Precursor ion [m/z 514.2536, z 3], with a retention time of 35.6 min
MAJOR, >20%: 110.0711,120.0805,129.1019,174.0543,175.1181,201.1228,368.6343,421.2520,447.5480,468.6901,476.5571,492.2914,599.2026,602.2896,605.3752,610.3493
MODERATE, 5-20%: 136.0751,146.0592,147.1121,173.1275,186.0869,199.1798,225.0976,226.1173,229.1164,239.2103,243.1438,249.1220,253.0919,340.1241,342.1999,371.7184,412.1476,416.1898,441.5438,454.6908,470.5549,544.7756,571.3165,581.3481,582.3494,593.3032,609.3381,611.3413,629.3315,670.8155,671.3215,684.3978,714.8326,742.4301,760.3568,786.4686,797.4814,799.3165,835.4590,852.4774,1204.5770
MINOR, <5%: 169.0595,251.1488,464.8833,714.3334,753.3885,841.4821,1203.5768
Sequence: LSHDSGSDHLAFVR
Confidence in the match: almost certain
Competing matches: nothing close
Modifications: none
Explained intensity: 58%
Bond coverage: 9 of 13
Protein: ATP-dependent RNA helicase DHX30 (DHX30, Q7L2E3)
Position in protein: 928-941
Taxon: Homo sapiens
Precursor neutral mass: 1539.739 Da
Labelled peaks: 110.0711: imm. H; 120.0805: imm. F; 173.1275: a2; 175.1181: y1; 201.1228: b2; 225.0976: SH internal; 251.1488: HL internal; 253.0919: HD internal; 340.1241: SHD internal; 371.7184: y6^2; 421.2520: y3; 447.5480: y12^3; 468.6901: b9^2; 476.5571: y13^3; 492.2914: y4; 544.7756: y10^2; 602.2896: y11^2; 605.3752: y5; 670.8155: y12^2; 671.3215: y12^2 isotope; 714.3334: y13^2; 742.4301: y6; 799.3165: b8; 1203.5768: y11; 1204.5770: y11 isotope

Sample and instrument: The sample was obtained from Homo sapiens. Fragment ions were generated by HCD.